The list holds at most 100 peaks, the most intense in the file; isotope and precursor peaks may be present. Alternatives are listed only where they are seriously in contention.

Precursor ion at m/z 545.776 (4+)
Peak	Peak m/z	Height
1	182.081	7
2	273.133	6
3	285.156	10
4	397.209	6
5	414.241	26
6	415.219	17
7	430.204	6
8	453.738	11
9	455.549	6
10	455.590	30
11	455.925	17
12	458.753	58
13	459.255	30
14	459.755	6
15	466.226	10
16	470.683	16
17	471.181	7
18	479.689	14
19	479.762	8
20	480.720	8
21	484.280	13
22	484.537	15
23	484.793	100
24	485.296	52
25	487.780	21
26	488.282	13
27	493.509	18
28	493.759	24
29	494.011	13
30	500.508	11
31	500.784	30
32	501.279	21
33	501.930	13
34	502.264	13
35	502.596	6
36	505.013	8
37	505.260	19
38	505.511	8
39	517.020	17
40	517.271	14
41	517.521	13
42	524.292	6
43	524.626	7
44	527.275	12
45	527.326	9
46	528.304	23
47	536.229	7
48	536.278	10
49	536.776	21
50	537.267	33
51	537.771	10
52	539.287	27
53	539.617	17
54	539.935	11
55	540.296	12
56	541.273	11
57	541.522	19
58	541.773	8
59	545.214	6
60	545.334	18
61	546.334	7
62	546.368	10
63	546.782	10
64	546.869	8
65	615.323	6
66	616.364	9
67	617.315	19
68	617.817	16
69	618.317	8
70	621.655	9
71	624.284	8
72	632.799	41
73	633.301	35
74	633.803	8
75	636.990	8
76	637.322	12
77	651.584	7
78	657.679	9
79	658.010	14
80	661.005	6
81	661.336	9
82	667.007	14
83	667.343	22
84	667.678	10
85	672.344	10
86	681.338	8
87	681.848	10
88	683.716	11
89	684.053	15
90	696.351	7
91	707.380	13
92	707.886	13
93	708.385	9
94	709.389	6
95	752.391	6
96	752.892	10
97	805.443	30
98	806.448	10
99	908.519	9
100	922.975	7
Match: DRKTGNFQTTDLGRIASHY (probable)
Monoisotopic mass: 2179.0770 Da
Organism: Chlamydomonas reinhardtii
Precursor neutral mass: 2179.075 Da
Annotation: y1 at 182.081 | y8++ at 458.753 | y8++ isotope at 459.255 | y8++ 2nd isotope at 459.755 | b4 at 501.279 | y18++++ at 517.020 | y18++++ isotope at 517.271 | y18++++ 2nd isotope at 517.521 | parent-H2O++++ at 541.273 | parent-NH3++++ at 541.522 | parent-NH3++++ isotope at 541.773 | y11++ at 617.315 | y11++ isotope at 617.817 | y11++ 2nd isotope at 618.317 | b11-NH3++ at 624.284 | b11++ at 632.799 | b11++ isotope at 633.301 | b11++ 2nd isotope at 633.803 | y17+++ at 636.990 | y17+++ isotope at 637.322 | b18+++ at 667.007 | b18+++ isotope at 667.343 | b18+++ 2nd isotope at 667.678 | b6 at 672.344 | y12++ at 681.338

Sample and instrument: Sample source (organism): Chlamydomonas reinhardtii. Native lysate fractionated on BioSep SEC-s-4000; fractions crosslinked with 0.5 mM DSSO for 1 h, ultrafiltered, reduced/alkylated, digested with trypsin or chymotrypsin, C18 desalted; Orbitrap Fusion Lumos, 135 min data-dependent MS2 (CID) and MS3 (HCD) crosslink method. Sample conditions: run type: fraction series; strain: UTEX 90; material: whole-cell native extract; treatment: DSSO crosslinking (0.5 mM, 1 hour); extract: size exclusion chromatography fraction of native extract; fraction: SEC fraction 14. The proteins had been digested by chymotrypsin. How were the spectra acquired? On Orbitrap Fusion Lumos, using CID.